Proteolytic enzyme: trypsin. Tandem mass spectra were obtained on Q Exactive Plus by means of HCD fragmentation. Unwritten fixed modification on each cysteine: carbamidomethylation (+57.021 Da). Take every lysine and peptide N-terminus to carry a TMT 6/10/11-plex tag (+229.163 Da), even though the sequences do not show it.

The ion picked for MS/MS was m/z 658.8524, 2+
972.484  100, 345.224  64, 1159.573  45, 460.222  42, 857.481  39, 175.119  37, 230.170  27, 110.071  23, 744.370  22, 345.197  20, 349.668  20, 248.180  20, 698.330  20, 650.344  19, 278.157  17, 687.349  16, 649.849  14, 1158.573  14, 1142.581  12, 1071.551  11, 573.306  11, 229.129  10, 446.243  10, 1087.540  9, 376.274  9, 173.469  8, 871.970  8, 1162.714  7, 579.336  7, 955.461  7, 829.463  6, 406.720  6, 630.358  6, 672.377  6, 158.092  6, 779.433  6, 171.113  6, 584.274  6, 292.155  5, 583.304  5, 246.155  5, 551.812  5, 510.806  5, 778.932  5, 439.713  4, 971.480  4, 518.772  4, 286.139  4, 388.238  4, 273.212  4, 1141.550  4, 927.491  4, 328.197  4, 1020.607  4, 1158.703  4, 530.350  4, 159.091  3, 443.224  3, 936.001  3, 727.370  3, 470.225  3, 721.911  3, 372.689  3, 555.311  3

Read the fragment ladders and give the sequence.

Precursor m/z 658.8524 at 2+ works out to 1315.690 Da neutral mass.

The y ions, taken from the C-terminus, build up from water plus a proton (19.018):
y1 175.119: +156.101 = R
y2 246.155: +71.036 = A
y3 345.224: +99.069 = V
y? 630.358: +285.134 = possibly E + R, or V + W
y? 857.481: +227.123 = possibly A + R, or L/I + N, or Q + V
From: last y ion; to: whole peptide (MH+); difference: 459.22 = possibly D + D, after taking off the terminal +229.16

b series, reading in from the N-terminus, initial value a proton (1.007):
b1 345.197: +344.190 = D with the terminal +229.16
b2 460.222: +115.025 = D
b3 573.306: +113.084 = L/I
b4 687.349: +114.043 = N
b5 744.370: +57.021 = G
b7 972.484: +228.114 = possibly D + L/I, or E + V
b8 1071.551: +99.067 = V
b9 1142.581: +71.030 = A
Spacing between the final b ion and MH+ minus water: 156.11 = R

The steps fix DDLNG[228.114]VAR, where a mass stands for residues that they leave open. L stands for leucine or isoleucine, which have the same mass.

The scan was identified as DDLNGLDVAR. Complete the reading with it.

228.114 Da is LD, whose residues add up to 228.111.
The whole peptide comes to 1315.693 Da, against 1315.690 measured.

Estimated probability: 99%
Fragment annotation:
175.119: y_1
246.155: y_2
345.224: y_3
630.358: y_6
857.481: y_8
345.197: b_1
460.222: b_2
573.306: b_3
687.349: b_4
744.370: b_5
972.484: b_7
1071.551: b_8
1142.581: b_9
158.092: y_1-NH3
229.129: y_2-NH3
328.197: y_3-NH3
443.224: y_4-NH3
727.370: y_7-NH3
955.461: b_7-NH3
649.849: p-H2O^2
650.344: p-NH3^2
171.113: int GL
286.139: int GLD
230.170: intact tag